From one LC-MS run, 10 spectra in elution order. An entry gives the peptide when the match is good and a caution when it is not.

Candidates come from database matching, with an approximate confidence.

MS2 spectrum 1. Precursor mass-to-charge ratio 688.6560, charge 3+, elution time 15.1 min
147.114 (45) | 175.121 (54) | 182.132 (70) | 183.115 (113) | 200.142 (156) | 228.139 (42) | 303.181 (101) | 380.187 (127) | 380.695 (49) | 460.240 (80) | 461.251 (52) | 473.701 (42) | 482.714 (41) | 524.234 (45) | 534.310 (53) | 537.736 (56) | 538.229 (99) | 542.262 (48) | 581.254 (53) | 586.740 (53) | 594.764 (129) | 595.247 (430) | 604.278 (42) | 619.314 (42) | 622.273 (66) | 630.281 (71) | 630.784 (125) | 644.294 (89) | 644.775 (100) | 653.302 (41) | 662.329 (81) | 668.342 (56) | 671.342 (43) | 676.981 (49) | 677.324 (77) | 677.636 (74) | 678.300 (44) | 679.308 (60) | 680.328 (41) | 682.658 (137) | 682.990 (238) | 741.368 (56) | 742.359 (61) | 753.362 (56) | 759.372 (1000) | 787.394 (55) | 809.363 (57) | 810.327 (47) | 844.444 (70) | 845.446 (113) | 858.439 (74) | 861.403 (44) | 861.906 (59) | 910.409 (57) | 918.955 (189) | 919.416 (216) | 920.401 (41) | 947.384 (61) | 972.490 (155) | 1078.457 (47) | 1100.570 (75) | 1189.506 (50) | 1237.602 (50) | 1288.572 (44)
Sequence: QVDSEHMHQNVPTEEQR (0.99)
Modified residues: none
Mass error: +16.2 ppm
Source protein: Transcriptional regulator ATRX (ATRX, P46100)
Observed mass: 2062.946 Da
Residues whose order the peaks leave open: Q1-V2, S4-E5, H6-M7, T13-E15
Peak identities: 175.12: y1 | 200.14: a2 | 228.14: b2 | 303.18: y2 | 380.19: y6(2+) | 473.70: b8-H2O(2+) | 482.71: b8(2+) | 537.74: b9-H2O(2+) | 538.23: b9-NH3(2+) | 542.26: y9-NH3(2+) | 594.76: b10-H2O(2+) | 595.25: b10-NH3(2+) | 619.31: y10(2+) | 644.29: y5-H2O | 644.78: b11-NH3(2+) | 653.30: b11(2+) | 662.33: y5 | 678.30: b6-H2O | 682.66: parent-H2O(3+) | 682.99: parent-NH3(3+) | 741.37: y6-H2O | 742.36: y6-NH3 | 753.36: y12(2+) | 759.37: y6 | 809.36: y13-NH3(2+) | 810.33: b7-NH3 | 858.44: y7 | 861.40: y14(2+) | 861.91: y14(2+) isotope | 910.41: y15-NH3(2+) | 947.38: b8-NH3 | 972.49: y8 | 1189.51: b10-NH3 | 1237.60: y10 | 1288.57: b11-NH3

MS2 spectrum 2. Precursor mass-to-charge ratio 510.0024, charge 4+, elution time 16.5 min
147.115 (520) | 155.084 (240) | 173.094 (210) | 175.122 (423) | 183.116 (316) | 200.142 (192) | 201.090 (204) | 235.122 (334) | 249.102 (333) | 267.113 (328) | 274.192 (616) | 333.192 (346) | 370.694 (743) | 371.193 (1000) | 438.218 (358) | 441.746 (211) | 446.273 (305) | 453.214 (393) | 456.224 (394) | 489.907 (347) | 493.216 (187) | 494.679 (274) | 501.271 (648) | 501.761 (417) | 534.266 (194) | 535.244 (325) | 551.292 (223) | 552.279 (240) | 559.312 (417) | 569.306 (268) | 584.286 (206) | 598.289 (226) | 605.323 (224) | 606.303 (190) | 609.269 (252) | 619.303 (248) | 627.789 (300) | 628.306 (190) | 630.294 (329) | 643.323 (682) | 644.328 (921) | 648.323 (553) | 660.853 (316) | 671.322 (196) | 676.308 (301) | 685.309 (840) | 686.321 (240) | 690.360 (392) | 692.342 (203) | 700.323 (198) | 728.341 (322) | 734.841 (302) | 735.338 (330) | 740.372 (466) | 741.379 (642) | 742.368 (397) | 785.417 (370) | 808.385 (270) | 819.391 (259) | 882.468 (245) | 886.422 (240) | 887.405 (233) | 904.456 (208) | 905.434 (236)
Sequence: QVNNLVDSSGHSVGC[+57.0215]HAQK (0.90)
Modified residues: carbamidomethylation on C15
Mass error: +15.2 ppm
Source protein: Protein NPAT (NPAT, Q14207)
Observed mass: 2035.980 Da
Residues whose order the peaks leave open: Q1-V2, S8-H11, S12-V13, G14-Q18
Peak identities: 147.12: y1 | 200.14: a2 | 438.22: b4-H2O | 453.21: y17(4+) | 456.22: b4 | 551.29: b5-H2O | 552.28: b5-NH3 | 569.31: b5 | 627.79: y12(2+) | 676.31: y13-H2O(2+) | 685.31: y13(2+) | 700.32: y6 | 734.84: y14(2+) | 735.34: y14(2+) isotope | 886.42: y8 | 905.43: y17(2+)

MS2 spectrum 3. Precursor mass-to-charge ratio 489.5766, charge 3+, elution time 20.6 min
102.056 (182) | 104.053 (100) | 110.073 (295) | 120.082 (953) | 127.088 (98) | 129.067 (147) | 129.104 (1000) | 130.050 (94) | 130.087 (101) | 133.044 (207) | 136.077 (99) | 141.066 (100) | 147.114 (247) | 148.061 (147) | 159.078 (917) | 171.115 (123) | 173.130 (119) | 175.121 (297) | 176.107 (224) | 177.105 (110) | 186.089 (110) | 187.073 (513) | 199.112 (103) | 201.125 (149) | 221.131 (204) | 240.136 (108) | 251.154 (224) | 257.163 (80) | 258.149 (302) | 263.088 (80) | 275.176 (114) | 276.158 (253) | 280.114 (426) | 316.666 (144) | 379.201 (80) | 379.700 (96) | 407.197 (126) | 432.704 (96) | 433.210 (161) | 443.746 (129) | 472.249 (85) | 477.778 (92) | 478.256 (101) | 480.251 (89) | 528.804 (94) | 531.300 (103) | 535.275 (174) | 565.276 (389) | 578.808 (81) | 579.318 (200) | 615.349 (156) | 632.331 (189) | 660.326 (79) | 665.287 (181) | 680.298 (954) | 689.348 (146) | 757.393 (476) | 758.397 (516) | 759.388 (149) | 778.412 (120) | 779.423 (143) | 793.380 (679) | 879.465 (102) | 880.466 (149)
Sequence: KDYEEIGPSIC[+57.0215]R (0.90)
Modified residues: carbamidomethylation on C11
Mass error: +14.2 ppm
Source protein: Actin-related protein 3 (ACTR3, P61158)
Observed mass: 1465.708 Da
Residues whose order the peaks leave open: K1-Y3, S9-C11
Peak identities: 102.06: E immonium | 133.04: C(cam) immonium | 136.08: Y immonium | 175.12: y1 | 316.67: y5(2+) | 379.20: a3 | 407.20: b3 | 535.28: y4 | 632.33: y5 | 665.29: b5 | 689.35: y6

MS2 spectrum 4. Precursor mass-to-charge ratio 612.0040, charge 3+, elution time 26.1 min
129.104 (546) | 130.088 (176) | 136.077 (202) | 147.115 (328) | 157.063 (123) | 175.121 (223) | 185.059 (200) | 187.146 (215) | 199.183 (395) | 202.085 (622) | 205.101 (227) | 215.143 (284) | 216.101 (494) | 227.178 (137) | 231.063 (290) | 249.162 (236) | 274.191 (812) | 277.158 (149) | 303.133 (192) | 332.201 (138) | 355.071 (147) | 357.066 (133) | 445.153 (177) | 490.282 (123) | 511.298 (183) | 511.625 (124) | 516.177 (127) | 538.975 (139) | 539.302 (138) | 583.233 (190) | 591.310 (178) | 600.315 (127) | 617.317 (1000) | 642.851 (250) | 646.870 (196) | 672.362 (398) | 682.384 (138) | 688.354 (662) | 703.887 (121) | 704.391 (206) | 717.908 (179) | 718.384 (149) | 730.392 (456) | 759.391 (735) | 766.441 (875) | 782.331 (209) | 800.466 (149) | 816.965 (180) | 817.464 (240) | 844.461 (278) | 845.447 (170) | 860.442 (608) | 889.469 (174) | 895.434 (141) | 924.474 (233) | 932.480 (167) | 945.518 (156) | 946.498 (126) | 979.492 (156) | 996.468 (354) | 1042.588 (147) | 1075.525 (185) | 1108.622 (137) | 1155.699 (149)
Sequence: SNTPAAHLEIKPDELAK (0.99)
Modified residues: none
Mass error: +14.7 ppm
Source protein: SPATS2-like protein (SPATS2L, Q9NUQ6)
Observed mass: 1832.990 Da
Residues whose order the peaks leave open: S1-N2, H7-L8, E9-I10, P12-A16
Peak identities: 129.10: y1-H2O | 130.09: y1-NH3 | 147.12: y1 | 185.06: b2-NH3 | 202.09: b2 | 303.13: b3 | 490.28: internal PAAHL | 646.87: y11(2+) | 672.36: y6 | 682.38: y12(2+) | 717.91: y13(2+) | 766.44: y14(2+) | 800.47: y7 | 816.97: y15(2+) | 817.46: y15(2+) isotope | 1042.59: y9

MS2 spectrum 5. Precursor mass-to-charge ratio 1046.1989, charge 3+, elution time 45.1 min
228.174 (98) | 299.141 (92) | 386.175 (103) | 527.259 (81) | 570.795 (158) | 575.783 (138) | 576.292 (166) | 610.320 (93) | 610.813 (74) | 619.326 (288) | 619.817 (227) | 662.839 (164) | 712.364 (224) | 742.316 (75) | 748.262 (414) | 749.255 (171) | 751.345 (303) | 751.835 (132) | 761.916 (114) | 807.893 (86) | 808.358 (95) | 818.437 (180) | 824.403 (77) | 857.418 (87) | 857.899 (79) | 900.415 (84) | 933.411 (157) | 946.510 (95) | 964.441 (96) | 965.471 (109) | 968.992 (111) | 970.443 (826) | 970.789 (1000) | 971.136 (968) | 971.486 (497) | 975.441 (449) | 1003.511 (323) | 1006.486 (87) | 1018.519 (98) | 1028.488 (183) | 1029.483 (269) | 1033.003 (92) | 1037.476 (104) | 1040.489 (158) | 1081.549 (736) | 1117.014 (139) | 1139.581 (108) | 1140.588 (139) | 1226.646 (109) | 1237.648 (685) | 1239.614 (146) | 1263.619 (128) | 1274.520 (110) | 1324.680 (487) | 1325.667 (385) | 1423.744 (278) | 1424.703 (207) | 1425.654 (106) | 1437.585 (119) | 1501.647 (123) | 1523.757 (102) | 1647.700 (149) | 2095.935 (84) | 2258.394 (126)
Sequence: VKPSNSSC[+57.0215]DPGASVDIVVSPHGGLTVSAQDR (0.90)
Modified residues: carbamidomethylation on C8
Mass error: +15.7 ppm
Source protein: Motile sperm domain-containing protein 2 (MOSPD2, Q8NHP6)
Observed mass: 3135.575 Da
Residues whose order the peaks leave open: V1-K2, P3-D9, P10-A12, S13-D15, G23-R31
Peak identities: 228.17: b2 | 299.14: internal PSN | 570.80: y11(2+) | 610.32: y12-H2O(2+) | 610.81: y12-NH3(2+) | 619.33: y12(2+) | 662.84: y13(2+) | 712.36: y14(2+) | 742.32: b15-H2O(2+) | 751.35: b15(2+) | 761.92: y15(2+) | 807.89: b16(2+) | 818.44: y16(2+) | 857.42: b17(2+) | 946.51: y9 | 968.99: y19(2+) | 975.44: b9 | 1003.51: y10 | 1040.49: parent-NH3(3+) | 1081.55: y22(2+) | 1140.59: y11 | 1237.65: y12 | 1324.68: y13 | 1423.74: y14 | 1501.65: b15

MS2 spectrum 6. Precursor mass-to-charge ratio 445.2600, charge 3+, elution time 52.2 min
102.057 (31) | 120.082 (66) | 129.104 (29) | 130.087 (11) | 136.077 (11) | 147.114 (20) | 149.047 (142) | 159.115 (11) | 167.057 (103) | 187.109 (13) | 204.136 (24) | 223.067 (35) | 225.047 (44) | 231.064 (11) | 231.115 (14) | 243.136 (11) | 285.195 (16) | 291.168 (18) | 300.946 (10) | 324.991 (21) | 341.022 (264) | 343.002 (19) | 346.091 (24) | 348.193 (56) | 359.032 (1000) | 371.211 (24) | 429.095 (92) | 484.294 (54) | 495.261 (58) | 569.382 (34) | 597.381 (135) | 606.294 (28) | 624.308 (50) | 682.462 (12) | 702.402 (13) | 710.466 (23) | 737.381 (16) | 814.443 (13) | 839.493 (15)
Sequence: GKIQGIIAEYNK (0.90)
Modified residues: none
Mass error: +13.5 ppm
Source protein: TBC1 domain family member 9 (TBC1D9, Q6ZT07)
Observed mass: 1332.758 Da
Residues whose order the peaks leave open: G1-G5, A8-N11
Peak identities: 102.06: E immonium | 129.10: y1-H2O | 130.09: y1-NH3 | 136.08: Y immonium | 147.11: y1 | 484.29: b5 | 569.38: a6 | 597.38: b6 | 606.29: y5-H2O | 624.31: y5 | 710.47: b7

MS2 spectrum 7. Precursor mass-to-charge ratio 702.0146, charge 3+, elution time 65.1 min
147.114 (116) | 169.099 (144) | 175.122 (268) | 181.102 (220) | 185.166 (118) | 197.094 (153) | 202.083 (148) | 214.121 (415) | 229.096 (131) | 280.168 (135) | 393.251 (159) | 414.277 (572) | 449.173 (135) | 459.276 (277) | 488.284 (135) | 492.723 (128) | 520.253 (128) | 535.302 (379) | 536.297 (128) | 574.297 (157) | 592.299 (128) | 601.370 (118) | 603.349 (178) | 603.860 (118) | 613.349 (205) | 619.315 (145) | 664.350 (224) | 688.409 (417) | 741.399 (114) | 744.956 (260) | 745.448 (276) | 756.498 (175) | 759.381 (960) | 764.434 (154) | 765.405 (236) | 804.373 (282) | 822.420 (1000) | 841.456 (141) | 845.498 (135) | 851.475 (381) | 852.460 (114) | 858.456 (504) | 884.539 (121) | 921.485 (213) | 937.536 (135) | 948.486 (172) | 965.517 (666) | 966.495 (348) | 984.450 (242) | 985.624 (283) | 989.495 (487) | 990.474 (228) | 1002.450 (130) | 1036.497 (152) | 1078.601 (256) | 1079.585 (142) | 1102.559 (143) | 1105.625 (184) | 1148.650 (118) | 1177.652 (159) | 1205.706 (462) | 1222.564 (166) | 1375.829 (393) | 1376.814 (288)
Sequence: QPLSSMC[+57.0215]PTIMVGQDGQVR (0.90)
Modified residues: carbamidomethylation on C7
Mass error: +14.7 ppm
Observed mass: 2103.022 Da
Residues whose order the peaks leave open: Q1-T9, G13-Q14, G16-V18
Peak identities: 175.12: y1 | 459.28: y4 | 574.30: y5 | 759.38: y7 | 858.46: y8 | 984.45: b9-H2O | 989.50: y9 | 1002.45: b9 | 1102.56: y10

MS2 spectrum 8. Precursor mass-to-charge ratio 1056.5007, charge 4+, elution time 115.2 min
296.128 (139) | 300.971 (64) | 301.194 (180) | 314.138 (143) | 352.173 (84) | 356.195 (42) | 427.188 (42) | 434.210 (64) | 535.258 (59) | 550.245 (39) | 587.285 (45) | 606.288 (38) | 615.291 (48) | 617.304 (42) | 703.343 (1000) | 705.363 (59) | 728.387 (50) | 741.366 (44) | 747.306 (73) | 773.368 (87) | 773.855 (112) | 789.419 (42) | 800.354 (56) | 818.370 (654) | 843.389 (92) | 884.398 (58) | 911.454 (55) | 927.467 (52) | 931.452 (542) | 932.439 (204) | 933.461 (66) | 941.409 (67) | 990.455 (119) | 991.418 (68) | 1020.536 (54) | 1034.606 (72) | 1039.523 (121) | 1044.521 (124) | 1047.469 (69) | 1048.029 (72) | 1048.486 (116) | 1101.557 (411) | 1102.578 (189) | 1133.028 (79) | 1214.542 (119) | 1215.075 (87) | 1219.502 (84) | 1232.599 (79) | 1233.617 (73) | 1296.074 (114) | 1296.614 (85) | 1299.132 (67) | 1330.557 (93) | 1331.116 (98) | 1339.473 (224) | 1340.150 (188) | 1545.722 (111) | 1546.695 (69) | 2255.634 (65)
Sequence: MDDKDAAAIC[+57.0215]QPSAGVHIVMPGYYSPESMGLLDPATSDGR (0.90)
Modified residues: carbamidomethylation on C10
Mass error: +14.7 ppm
Source protein: Glycerol-3-phosphate dehydrogenase, mitochondrial (GPD2, P43304)
Observed mass: 4221.974 Da
Residues whose order the peaks leave open: M1-A7, A8-Q11, P12-H17, I18-V19, M20-G22, P26-S28, A35-R40
Peak identities: 314.14: internal SPE | 352.17: y7(2+) | 606.29: y6 | 703.34: y7 | 747.31: b7 | 773.37: y15(2+) | 800.35: y8-H2O | 818.37: y8 | 884.40: b17(2+) | 931.45: y9 | 932.44: b18-NH3(2+) | 990.46: b19(2+) | 1044.52: y10 | 1047.47: b20-NH3(2+) | 1048.49: y20-NH3(2+) | 1101.56: y11 | 1133.03: b22(2+) | 1214.54: b23(2+) | 1219.50: b11 | 1232.60: y12 | 1296.07: b24(2+) | 1331.12: b25-NH3(2+) | 1545.72: y15

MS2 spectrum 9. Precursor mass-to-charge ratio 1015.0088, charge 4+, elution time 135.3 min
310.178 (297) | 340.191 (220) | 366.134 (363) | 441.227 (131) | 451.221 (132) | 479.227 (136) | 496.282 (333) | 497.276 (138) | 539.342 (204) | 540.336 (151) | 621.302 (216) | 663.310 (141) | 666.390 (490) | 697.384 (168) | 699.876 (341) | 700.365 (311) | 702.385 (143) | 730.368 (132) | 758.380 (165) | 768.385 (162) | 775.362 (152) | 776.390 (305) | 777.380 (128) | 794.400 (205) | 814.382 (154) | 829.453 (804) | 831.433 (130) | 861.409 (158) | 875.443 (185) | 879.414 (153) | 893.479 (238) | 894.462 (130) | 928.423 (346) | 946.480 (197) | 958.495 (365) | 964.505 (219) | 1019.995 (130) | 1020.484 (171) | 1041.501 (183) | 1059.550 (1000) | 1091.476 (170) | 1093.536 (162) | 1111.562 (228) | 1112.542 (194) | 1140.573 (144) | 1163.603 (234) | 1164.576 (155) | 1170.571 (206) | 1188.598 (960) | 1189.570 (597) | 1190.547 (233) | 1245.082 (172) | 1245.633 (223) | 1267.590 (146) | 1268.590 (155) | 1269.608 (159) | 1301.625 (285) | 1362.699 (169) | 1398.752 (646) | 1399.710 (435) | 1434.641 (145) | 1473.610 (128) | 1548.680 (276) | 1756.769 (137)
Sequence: YSDLTTLVAFPSSSVYPTKDEENNPLETEYGLSVYK (0.90)
Modified residues: none
Mass error: +15.9 ppm
Source protein: DNA replication licensing factor MCM3 (MCM3, P25205)
Observed mass: 4056.006 Da
Residues whose order the peaks leave open: Y1-D3, T5-L7, P11-V15, Y16-N24, P25-L26, G31-L32, S33-V34, Y35-K36
Peak identities: 310.18: y2 | 340.19: internal PLE | 366.13: b3 | 451.22: a4 | 479.23: b4 | 496.28: y4 | 663.31: b6-H2O | 666.39: y6 | 699.88: y12(2+) | 776.39: b7-H2O | 794.40: b7 | 829.45: y7 | 875.44: b8-H2O | 893.48: b8 | 946.48: b9-H2O | 958.50: y8 | 964.51: b9 | 1059.55: y9 | 1111.56: b10 | 1170.57: y10-H2O | 1188.60: y10 | 1245.08: y21(2+) | 1398.75: y12

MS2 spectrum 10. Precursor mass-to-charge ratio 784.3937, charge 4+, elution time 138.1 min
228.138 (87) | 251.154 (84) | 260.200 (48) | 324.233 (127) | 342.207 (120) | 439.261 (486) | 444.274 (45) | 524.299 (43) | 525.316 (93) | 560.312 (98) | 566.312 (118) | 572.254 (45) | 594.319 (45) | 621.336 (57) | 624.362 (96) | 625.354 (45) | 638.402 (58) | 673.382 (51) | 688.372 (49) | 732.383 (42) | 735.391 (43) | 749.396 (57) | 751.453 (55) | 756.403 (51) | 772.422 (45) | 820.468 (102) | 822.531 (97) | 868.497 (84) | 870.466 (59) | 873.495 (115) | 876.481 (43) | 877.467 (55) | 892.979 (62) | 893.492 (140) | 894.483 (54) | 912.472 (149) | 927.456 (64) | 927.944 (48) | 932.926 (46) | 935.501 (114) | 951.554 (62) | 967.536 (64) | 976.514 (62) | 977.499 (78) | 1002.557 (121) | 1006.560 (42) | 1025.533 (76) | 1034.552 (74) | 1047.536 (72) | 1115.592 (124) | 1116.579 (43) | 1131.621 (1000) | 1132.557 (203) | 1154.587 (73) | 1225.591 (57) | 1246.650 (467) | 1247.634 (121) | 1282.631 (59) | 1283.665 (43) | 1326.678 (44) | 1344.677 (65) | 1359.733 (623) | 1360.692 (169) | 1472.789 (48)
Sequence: VNINMNGYYIVHYADDDWEALIHQLK (0.60)
Observed mass: 3133.546 Da
Peak identities: 260.20: y2 | 525.32: y4 | 560.31: y9-H2O(2+) | 638.40: y5 | 822.53: y7 | 927.46: y15(2+) | 932.93: b16-H2O(2+) | 951.55: y8

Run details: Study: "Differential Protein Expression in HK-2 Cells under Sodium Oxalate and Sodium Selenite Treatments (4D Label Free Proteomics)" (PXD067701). Biological source: Homo sapiens. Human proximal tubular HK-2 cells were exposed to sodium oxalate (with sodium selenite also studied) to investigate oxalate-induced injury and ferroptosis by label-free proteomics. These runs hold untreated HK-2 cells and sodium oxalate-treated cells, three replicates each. The enzyme used for digestion was trypsin. Spectra from Q Exactive, fragmentation method HCD.